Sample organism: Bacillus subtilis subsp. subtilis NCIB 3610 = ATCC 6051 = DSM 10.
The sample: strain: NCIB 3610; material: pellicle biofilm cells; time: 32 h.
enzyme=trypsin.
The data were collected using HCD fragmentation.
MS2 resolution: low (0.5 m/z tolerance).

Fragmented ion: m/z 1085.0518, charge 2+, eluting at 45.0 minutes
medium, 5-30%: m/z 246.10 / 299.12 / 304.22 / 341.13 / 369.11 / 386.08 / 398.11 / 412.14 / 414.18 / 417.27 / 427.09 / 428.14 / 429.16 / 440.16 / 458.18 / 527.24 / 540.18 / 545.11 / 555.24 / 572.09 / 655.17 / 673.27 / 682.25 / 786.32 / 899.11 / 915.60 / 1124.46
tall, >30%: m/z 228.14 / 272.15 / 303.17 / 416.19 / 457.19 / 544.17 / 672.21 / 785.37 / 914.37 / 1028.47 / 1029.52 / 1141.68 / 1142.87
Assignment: SALNADQQAELNELQQLGAR 99%
Mods: none | Elemental formula: C89H149N29O34 | Theoretical neutral mass: 2168.0822 Da | Backbone bonds with an ion: 13 of 19 | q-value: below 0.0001 | Protein: Polyketide synthase PksN (pksN, O31782) | Taxon: Bacillus subtilis | Neutral mass: 2168.089 Da | Order not shown by the fragments: S1-L3, Q7-A9, L11-N12, A19-R20
Peak annotations:
m/z 246.10: y2+
m/z 303.17: y3+
m/z 416.19: y4+
m/z 544.17: y5+
m/z 672.21: y6+
m/z 785.37: y7+
m/z 914.37: y8+
m/z 1141.68: y10+
m/z 272.15: b3+
m/z 386.08: b4+
m/z 457.19: b5+
m/z 572.09: b6+
m/z 899.11: b9+
m/z 228.14: y2-H2O+
m/z 398.11: y4-H2O+
m/z 527.24: y5-NH3+
m/z 369.11: b4-NH3+
m/z 440.16: b5-NH3+
m/z 555.24: b6-NH3+
m/z 682.25: b7-H2O+
m/z 429.16: a5+
m/z 1028.47: y9+ or b10+
m/z 1124.46: b11-NH3+ or y10-NH3+
m/z 458.18: b5+ M+1
m/z 673.27: y6+ M+1
m/z 786.32: y7+ M+1